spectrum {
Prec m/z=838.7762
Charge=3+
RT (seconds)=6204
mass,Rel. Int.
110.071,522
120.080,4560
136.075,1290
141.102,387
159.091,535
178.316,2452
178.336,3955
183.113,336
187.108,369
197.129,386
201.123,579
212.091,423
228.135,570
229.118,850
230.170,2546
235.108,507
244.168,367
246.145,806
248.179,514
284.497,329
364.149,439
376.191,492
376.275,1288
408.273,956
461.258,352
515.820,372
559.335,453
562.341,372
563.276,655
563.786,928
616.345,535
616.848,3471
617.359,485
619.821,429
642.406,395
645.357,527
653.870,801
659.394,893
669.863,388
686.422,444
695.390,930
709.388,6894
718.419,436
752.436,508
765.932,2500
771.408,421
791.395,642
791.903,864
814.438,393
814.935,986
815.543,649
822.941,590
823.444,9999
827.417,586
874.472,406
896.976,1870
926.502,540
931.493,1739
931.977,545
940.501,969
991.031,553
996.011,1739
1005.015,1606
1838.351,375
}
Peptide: (+229.16)-K(+229.16)LDTNSDGQLDFSEFLNL [high]
Mods: a TMT 6/10/11-plex tag on the N-terminus and a TMT 6/10/11-plex tag on K1
Formula: C106[13C]8H178N24[15N]2O37
Precursor error: +0.5 ppm
Bond coverage: 12 of 17
Observed mass: 2513.307 Da
Peak labels: 120.080 F immonium, 228.135 y2-H2O, 229.118 y2-NH3, 230.170 intact tag, 235.108 FS internal, 246.145 y2, 364.149 FSE internal, 408.273 b3²⁺, 515.820 b5²⁺, 559.335 b6²⁺, 616.848 b7²⁺, 645.357 b8²⁺, 709.388 b9²⁺, 765.932 b10²⁺, 814.438 b11-H2O²⁺, 814.935 b11-NH3²⁺, 815.543 b3, 823.444 b11²⁺, 896.976 b12²⁺, 931.493 b13-H2O²⁺, 931.977 b13-NH3²⁺, 940.501 b13²⁺, 996.011 b14-H2O²⁺, 1005.015 b14²⁺

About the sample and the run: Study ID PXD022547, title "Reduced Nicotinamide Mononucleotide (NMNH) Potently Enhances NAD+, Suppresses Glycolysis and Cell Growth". Sample from Homo sapiens. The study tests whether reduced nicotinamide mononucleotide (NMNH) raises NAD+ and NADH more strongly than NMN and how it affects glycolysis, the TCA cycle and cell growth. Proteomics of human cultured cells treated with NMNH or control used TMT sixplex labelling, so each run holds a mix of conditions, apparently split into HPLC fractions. Sample details: material: cultured cells. For digestion, trypsin was used. Note that the data were acquired on Orbitrap Fusion Lumos with HCD fragmentation.